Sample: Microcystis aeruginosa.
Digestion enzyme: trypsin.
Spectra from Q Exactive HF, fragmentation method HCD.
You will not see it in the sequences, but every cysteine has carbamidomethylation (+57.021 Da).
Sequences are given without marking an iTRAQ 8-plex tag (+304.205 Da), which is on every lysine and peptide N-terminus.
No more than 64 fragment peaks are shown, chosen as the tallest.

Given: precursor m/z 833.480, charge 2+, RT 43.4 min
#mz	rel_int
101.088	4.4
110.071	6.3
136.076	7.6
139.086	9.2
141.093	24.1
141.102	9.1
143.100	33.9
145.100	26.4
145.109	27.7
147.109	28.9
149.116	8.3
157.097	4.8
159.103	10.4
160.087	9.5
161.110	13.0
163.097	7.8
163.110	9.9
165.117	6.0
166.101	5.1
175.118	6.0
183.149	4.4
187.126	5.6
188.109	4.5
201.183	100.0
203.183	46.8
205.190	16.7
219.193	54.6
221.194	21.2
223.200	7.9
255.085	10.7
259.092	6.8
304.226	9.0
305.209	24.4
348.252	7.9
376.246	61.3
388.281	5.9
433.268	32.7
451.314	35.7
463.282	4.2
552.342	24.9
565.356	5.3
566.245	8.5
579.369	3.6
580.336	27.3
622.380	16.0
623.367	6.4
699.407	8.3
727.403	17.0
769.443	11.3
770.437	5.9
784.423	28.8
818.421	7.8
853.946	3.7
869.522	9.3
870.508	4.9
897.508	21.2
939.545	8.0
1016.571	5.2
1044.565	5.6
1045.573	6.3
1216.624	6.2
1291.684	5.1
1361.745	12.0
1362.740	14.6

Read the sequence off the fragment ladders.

The precursor at m/z 833.480, charge 2+, has a neutral mass of 1664.945 Da.

y-ion ladder, read starting at the C-terminus, from H2O plus a proton (19.018):
y1 451.314: +432.296 = K(+304.21)
y2 565.356: +114.042 = N
y3 622.380: +57.024 = G
y4 769.443: +147.063 = F
y6 939.545: +170.102 = a gap that fits A + V, or G + L/I (order open)
Mass difference, last y ion to MH+: 726.41 = a stretch of undetermined residues

Beginning at a proton (1.007), read the b ions from the N-terminus:
b1 376.246: +375.239 = A with the terminal +304.21
b2 433.268: +57.022 = G
b3 580.336: +147.068 = F
b4 727.403: +147.067 = F
b5 784.423: +57.020 = G
b6 897.508: +113.085 = L/I
b7 1044.565: +147.057 = F
MH+ less water exceeds the last b ion by 603.38, corresponding to a stretch of undetermined residues

The matched peptide reads AGFFGLFGNK and has a calculated mass of 1664.950 Da. The steps do not tell L from I, so the letters chosen there are not shown by the ladders.

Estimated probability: 99%
Fragment matches: 451.314 -> y1, 565.356 -> y2, 622.380 -> y3, 769.443 -> y4, 939.545 -> y6, 376.246 -> b1, 433.268 -> b2, 580.336 -> b3, 727.403 -> b4, 784.423 -> b5, 897.508 -> b6, 1044.565 -> b7, 348.252 -> a1, 552.342 -> a3, 699.407 -> a4, 305.209 -> tag ion, 1045.573 -> b7 iso1